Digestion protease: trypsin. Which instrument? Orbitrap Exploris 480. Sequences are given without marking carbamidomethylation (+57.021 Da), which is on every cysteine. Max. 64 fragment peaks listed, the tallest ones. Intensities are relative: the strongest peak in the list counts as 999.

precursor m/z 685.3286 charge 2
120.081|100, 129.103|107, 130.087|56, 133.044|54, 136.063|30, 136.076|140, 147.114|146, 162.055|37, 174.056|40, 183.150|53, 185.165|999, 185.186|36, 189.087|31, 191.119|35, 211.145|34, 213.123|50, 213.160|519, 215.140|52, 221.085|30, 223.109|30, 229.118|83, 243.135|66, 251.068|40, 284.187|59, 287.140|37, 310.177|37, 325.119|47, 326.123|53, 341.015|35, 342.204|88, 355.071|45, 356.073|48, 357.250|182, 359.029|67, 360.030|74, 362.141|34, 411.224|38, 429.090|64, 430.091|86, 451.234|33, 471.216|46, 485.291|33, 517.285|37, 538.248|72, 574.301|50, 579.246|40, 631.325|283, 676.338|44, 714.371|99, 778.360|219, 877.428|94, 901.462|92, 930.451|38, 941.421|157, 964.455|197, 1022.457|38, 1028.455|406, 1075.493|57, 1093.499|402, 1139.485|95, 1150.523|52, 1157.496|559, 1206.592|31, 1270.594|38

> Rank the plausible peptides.
VIESYM[+15.9949]GGCPLK
Confidence: secure

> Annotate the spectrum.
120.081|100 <unassigned>, 129.103|107 <y1-H2O>, 130.087|56 <y1-NH3>, 133.044|54 <imm. C(cam)>, 136.063|30 <unassigned>, 136.076|140 <imm. Y>, 147.114|146 <y1>, 162.055|37 <unassigned>, 174.056|40 <unassigned>, 183.150|53 <PL-CO internal>, 185.165|999 <a2>, 185.186|36 <unassigned>, 189.087|31 <unassigned>, 191.119|35 <unassigned>, 211.145|34 <PL internal>, 213.123|50 <unassigned>, 213.160|519 <b2>, 215.140|52 <IE-CO internal>, 221.085|30 <unassigned>, 223.109|30 <unassigned>, 229.118|83 <unassigned>, 243.135|66 <IE internal>, 251.068|40 <unassigned>, 284.187|59 <unassigned>, 287.140|37 <unassigned>, 310.177|37 <unassigned>, 325.119|47 <unassigned>, 326.123|53 <unassigned>, 341.015|35 <unassigned>, 342.204|88 <b3>, 355.071|45 <unassigned>, 356.073|48 <unassigned>, 357.250|182 <y3>, 359.029|67 <unassigned>, 360.030|74 <unassigned>, 362.141|34 <unassigned>, 411.224|38 <b4-H2O>, 429.090|64 <unassigned>, 430.091|86 <unassigned>, 451.234|33 <unassigned>, 471.216|46 <y8^2>, 485.291|33 <unassigned>, 517.285|37 <y4>, 538.248|72 <unassigned>, 574.301|50 <y5>, 579.246|40 <y10^2>, 631.325|283 <y6>, 676.338|44 <unassigned>, 714.371|99 <unassigned>, 778.360|219 <y7>, 877.428|94 <y8-CH4SO>, 901.462|92 <unassigned>, 930.451|38 <unassigned>, 941.421|157 <y8>, 964.455|197 <y9-CH4SO>, 1022.457|38 <unassigned>, 1028.455|406 <y9>, 1075.493|57 <unassigned>, 1093.499|402 <y10-CH4SO>, 1139.485|95 <y10-H2O>, 1150.523|52 <unassigned>, 1157.496|559 <y10>, 1206.592|31 <y11-CH4SO>, 1270.594|38 <y11>

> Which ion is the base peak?
Ion a2 is the peak at m/z 185.165: the first 2 residues (VI), charge 1+, minus CO.